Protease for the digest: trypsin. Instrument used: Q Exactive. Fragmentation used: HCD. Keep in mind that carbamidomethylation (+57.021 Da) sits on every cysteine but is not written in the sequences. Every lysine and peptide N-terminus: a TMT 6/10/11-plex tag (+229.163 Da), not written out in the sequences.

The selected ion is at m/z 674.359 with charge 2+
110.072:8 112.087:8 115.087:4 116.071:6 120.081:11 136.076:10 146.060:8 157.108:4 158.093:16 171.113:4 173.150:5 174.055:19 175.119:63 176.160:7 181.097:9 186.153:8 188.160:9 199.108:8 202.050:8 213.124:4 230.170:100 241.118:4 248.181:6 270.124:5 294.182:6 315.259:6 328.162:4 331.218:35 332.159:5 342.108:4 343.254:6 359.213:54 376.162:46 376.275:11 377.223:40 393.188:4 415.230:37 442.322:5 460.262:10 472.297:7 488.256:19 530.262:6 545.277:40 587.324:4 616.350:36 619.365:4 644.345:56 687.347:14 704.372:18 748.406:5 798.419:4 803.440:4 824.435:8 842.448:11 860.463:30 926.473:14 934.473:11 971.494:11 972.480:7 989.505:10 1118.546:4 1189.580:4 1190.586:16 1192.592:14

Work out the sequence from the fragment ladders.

Taking the precursor at m/z 674.359 with its charge of 2+, we get a neutral mass of 1346.703 Da.

The y ions, taken from the C-terminus, build up from water plus a proton (19.018):
y1 175.119: +156.101 = R
y? 393.188: +218.069 = a gap consistent with A + M(+15.99), or M + S
y? 704.372: +311.184 = a gap, not read here
y? 803.440: +99.068 = V
y? 860.463: +57.023 = G
y? 989.505: +129.042 = E
The gap from the last y ion to the whole peptide (MH+) is 358.21, which corresponds to E with the terminal +229.16

Take a proton (1.007) as the start and read the b series from the N-terminus:
b1 359.213: +358.206 = E with the terminal +229.16
b2 488.256: +129.043 = E
b3 545.277: +57.021 = G
b4 644.345: +99.068 = V
b6 842.448: +198.103 = a gap consistent with P + T
(MH+ - H2O) less the final b ion: 487.25 = a gap, not read here

Across the two ladders, b 842.448 to the complement of y 393.188: 113.08 = L/I

These steps get as far as EEGV[gap 198.103]L[gap 218.069]R, leaving the gaps open. Mass does not tell L from I, so L stands for either.

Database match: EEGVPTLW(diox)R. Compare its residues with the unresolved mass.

PT weighs 198.100, for the gap of 198.103.
W(diox) weighs 218.069, for the gap of 218.069.
Total: 1346.703 Da calculated, 1346.703 Da from the precursor.

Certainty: good, 90%
What each peak is: 112.087 [immonium R-NH3], 157.108 [y1-H2O], 158.093 [y1-NH3], 171.113 [PT-CO internal], 175.119 [y1], 181.097 [PT-H2O internal], 199.108 [PT internal], 230.170 [cleaved tag], 331.218 [a1], 332.159 [LW(diox) internal], 359.213 [b1], 376.162 [y2-NH3], 393.188 [y2], 460.262 [a2], 488.256 [b2], 530.262 [PTLW(diox) internal], 545.277 [b3], 616.350 [a4], 644.345 [b4], 687.347 [y5-NH3], 704.372 [y5], 803.440 [y6], 824.435 [b6-H2O], 842.448 [b6], 860.463 [y7], 971.494 [y8-H2O], 972.480 [y8-NH3], 989.505 [y8]